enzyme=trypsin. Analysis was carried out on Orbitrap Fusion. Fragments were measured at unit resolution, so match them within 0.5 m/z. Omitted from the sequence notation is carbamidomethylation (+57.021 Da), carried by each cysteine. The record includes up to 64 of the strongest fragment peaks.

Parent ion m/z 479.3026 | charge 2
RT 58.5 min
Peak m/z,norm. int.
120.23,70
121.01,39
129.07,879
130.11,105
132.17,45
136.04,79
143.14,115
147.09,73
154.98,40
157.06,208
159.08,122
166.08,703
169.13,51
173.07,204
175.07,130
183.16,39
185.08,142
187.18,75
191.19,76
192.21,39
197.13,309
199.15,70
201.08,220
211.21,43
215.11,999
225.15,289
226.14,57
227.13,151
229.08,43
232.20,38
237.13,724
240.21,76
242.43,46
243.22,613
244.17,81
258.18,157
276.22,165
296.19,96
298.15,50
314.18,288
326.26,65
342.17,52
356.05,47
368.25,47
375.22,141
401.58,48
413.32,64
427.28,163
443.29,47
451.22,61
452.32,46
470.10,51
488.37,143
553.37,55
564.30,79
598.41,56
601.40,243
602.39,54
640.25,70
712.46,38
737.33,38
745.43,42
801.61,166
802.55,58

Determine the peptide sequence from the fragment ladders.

With a charge of 2+, the precursor at m/z 479.3026 amounts to 956.591 Da as a neutral molecule.

y ions in order from the C-terminus, measured from water plus a proton (19.018):
y1 147.09: +128.07 = K/Q
y2 276.22: +129.13 = E
y3 375.22: +99.00 = V
y4 488.37: +113.15 = L/I
y5 601.40: +113.03 = L/I
y7 801.61: +200.21 = tentatively A + E, or L/I + S, or T + V, order unknown
Delta mass, final y ion to intact peptide (MH+): 155.99 = tentatively R, or G + V, order unknown

The b series goes from the N-terminus, and its starting value is a proton (1.007):
b(n) 157.06: +156.05 = tentatively R, or G + V, order unknown
b(n) 244.17: +87.11 = S

Across the two ladders, b 244.17 to the complement of y 601.40: 113.04 = L/I

Putting the steps together: {156.05}SLLLVE(K/Q). This is not a full sequence. Leu and Ile weigh the same, so both are written L.

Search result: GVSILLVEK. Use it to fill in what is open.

- GV: calculated 156.090, observed 156.05
The peptide's calculated mass is 956.591 Da.

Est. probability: 0.99
Explained peaks: {"129.07": "a2", "601.40": "y5", "157.06": "b2", "801.61": "y7", "276.22": "y2", "258.18": "y2-H2O", "227.13": "b3-NH3", "488.37": "y4", "375.22": "y3", "244.17": "b3", "147.09": "y1", "802.55": "y7 13C", "602.39": "y5 13C"}